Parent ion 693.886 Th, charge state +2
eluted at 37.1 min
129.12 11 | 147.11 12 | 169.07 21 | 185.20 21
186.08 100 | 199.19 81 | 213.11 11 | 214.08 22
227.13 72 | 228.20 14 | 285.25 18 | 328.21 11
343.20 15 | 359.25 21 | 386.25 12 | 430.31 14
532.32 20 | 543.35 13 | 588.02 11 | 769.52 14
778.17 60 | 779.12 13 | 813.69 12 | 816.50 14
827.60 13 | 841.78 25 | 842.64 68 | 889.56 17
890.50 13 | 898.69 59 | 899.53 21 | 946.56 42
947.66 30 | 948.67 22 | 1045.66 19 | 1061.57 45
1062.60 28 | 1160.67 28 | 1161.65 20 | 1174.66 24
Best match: ILVDGPFIQEQK (very strong)
Molecular formula: C64H103N15O19; Calculated mass: 1385.7555 Da; Intensity explained: 41%; Cleavages seen: 6 of 11; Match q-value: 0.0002; Protein: Anaerobic ribonucleoside-triphosphate reductase-activating protein (Ccel_0703, B8I7S5); Location: 127-138; Neutral mass: 1385.757 Da; Residues the ladder does not order: P6-I8, Q9-Q11
Ions assigned: a2 = 199.19 | b2 = 227.13 | y9 = 1061.57 | y8 = 946.56 | y8 isotope = 947.66 | y10 = 1160.67 | y9 isotope = 1062.60 | y4 = 532.32 | y10 isotope = 1161.65 | y7 = 889.56 | y7 isotope = 890.50 | a8 = 827.60 | y1 = 147.11 | y3-H2O = 386.25 | y1-H2O = 129.12

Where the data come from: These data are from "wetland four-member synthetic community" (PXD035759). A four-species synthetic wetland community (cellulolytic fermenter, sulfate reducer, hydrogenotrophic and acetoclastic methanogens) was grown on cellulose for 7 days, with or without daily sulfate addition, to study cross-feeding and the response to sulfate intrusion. Sample conditions: organism: Ruminiclostridium cellulolyticum + Desulfovibrio vulgaris + Methanospirillum hungatei + Methanosaeta concilii; strain: H10 + Hildenborough + JF-1 + GP6; material: cells (quad-culture cell pellet); medium: modified VM medium with 10 g/L cellulose. Cleaved with trypsin. Instrument: LTQ Orbitrap Elite; fragmentation: HCD. MS2 resolution: low (0.5 m/z tolerance).